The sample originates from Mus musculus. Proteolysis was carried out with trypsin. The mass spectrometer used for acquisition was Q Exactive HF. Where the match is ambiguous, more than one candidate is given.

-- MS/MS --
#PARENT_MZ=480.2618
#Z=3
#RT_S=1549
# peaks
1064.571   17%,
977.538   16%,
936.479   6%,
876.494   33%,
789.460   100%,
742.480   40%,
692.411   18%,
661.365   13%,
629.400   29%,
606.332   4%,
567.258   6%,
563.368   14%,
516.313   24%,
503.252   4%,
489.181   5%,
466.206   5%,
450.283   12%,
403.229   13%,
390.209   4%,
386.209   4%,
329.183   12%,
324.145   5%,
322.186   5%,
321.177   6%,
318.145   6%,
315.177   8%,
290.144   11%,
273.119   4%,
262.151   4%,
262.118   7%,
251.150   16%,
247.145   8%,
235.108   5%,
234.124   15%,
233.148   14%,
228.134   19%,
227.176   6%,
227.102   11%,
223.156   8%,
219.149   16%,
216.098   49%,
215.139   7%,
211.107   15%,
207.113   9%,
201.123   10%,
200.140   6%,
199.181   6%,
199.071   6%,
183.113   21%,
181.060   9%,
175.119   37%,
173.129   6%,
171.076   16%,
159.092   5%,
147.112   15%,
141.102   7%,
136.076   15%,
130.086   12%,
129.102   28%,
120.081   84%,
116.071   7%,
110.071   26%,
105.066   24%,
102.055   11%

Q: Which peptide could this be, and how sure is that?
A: LNFSTSPEIFRK (confidence 99%)

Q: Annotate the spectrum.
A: immonium E 102.055 | immonium F 120.081 | y1-18 129.102 | y1-17 130.086 | y1 147.112 | a2 200.140 | b2-17 211.107 | b2 228.134 | y3 450.283 | y4 563.368 | y10^2+ 606.332 | y5 692.411 | y6 789.460 | y7 876.494 | y8 977.538 | y9 1064.571
Probable second peptide in the scan: SQLLILDR (2+, m/z 479.29): y1 175.119 | b2 216.098 | y2 290.144 | b3 329.183 | y3 403.229 | y4 516.313 | y5 629.400 | y6 742.480